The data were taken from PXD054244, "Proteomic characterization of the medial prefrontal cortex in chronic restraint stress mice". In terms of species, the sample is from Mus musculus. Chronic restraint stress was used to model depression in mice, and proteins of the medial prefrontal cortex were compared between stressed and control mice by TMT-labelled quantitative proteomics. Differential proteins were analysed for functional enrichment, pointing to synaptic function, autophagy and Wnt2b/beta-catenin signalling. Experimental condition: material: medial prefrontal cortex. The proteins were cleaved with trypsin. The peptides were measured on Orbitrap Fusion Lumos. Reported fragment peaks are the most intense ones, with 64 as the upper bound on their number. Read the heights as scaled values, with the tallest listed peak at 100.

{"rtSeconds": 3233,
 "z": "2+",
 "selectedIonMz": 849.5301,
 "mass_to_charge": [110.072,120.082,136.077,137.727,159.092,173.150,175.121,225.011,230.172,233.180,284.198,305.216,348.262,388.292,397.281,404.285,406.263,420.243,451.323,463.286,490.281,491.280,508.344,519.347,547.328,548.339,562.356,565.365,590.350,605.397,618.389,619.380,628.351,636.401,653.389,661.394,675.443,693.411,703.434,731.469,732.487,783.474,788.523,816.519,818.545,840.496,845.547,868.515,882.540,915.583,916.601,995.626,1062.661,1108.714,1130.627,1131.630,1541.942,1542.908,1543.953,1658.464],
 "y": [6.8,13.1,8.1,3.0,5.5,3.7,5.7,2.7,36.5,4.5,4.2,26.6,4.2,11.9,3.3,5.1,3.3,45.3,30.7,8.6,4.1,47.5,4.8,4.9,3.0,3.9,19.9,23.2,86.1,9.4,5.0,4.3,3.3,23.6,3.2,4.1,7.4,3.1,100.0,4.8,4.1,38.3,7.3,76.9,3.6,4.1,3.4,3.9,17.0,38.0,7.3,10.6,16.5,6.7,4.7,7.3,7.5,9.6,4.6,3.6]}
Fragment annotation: y1 = 451.323, y2 = 565.365, y3 = 636.401, y4 = 783.474, y5 = 882.540, y6 = 995.626, y7 = 1108.714, b1 = 420.243, b2 = 491.280, b3 = 590.350, b4 = 703.434, b5 = 816.519, b6 = 915.583, b7 = 1062.661, y2-NH3 = 548.339, y3-H2O = 618.389, y3-NH3 = 619.380, a2 = 463.286, a3 = 562.356, a4 = 675.443, a5 = 788.523, internal-AVL = 284.198, internal-AVLL = 397.281, imm(F) = 120.082, intact tag = 305.216
Putative peptide: [TMTpro]-DAVLLVFANK[TMTpro] (0.99)
Elemental formula: C67[13C]14H134N14[15N]4O20
Theoretical neutral mass: 1697.0373 Da
Precursor mass error: +4.9 ppm
Explained intensity: 76%